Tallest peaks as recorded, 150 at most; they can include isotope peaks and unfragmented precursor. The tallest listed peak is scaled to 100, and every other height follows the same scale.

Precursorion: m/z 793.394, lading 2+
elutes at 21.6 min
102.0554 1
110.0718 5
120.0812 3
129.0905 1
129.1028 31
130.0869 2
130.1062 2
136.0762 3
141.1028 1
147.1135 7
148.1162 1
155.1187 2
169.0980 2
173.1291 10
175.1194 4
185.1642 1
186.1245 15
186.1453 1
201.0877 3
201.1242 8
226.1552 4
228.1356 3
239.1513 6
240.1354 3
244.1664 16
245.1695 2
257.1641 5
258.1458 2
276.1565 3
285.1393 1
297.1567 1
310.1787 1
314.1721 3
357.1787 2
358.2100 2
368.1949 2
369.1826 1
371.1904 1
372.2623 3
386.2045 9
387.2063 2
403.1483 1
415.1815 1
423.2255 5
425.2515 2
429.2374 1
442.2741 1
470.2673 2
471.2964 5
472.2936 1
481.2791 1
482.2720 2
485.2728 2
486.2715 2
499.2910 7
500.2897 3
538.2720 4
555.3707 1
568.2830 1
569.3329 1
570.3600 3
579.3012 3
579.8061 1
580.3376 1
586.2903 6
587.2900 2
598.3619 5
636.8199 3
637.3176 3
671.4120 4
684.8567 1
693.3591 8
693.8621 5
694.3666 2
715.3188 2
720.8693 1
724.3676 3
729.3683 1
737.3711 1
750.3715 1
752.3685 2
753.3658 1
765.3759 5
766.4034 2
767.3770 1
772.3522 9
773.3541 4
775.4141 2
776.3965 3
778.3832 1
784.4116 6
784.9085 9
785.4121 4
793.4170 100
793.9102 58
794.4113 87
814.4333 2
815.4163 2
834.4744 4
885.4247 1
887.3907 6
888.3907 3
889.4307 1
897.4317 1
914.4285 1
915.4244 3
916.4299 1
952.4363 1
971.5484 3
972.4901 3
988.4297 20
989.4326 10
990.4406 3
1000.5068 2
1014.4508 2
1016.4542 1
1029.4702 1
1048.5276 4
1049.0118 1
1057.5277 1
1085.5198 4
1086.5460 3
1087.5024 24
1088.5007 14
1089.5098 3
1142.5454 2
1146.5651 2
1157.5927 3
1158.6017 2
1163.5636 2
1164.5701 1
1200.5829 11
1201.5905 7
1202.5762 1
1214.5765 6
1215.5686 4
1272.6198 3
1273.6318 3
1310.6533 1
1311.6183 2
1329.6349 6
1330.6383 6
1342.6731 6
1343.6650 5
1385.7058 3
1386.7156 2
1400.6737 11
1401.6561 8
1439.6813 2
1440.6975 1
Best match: GKAEIVTDGEYFEK [confident, 99%]
Theoretical neutral mass: 1584.7672 Da; Matched intensity: 39%; Bond coverage: 11 of 13; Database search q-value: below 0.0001; Measured neutral mass: 1584.773 Da
Labelled peaks: E immonium 102.0554, F immonium 120.0812, y1-H2O 129.1028, y1-NH3 130.0869, y1-H2O isotope 130.1062, Y immonium 136.0762, y1 147.1135, y1 isotope 148.1162, b2-NH3 169.0980, VT-CO internal 173.1291, b2 186.1245, AE internal 201.0877, VT internal 201.1242, b3-H2O 239.1513, b3-NH3 240.1354, b3 257.1641, y2-H2O 258.1458, y2 276.1565, AEI internal 314.1721, a4 358.2100, b4-H2O 368.1949, b4-NH3 369.1826, b4 386.2045, b4 isotope 387.2063, TDGE internal 403.1483, y3 423.2255, IVTD internal 429.2374, a5 471.2964, b5-H2O 481.2791, b5 499.2910, b5 isotope 500.2897, y4-H2O 568.2830, a6 570.3600, y4 586.2903, y4 isotope 587.2900, b6 598.3619, y6 772.3522, y6 isotope 773.3541, b8 814.4333, y7 887.3907, y7 isotope 888.3907, y8 988.4297, y8 isotope 989.4326, y8 2nd isotope 990.4406, b10 1000.5068, y9 1087.5024, y9 isotope 1088.5007, y9 2nd isotope 1089.5098, b11 1163.5636, b11 isotope 1164.5701, y10 1200.5829, y10 isotope 1201.5905, y11-H2O 1311.6183, y11 1329.6349, y11 isotope 1330.6383, y12 1400.6737, b13 1439.6813

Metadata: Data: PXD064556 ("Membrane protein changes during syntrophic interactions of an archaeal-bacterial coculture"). Species listed for the study: Nitratidesulfovibrio vulgaris str. Hildenborough and Methanococcus maripaludis S2. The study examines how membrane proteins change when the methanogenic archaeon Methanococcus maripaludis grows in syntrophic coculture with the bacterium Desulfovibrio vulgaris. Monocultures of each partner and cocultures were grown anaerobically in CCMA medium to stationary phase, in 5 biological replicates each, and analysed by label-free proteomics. The sample: material: whole cells; medium: CCMA medium, anaerobic, 37 °C; time: stationary phase. Proteins were proteolysed with trypsin. The spectra come from Orbitrap Exploris 480, and fragmentation was by HCD.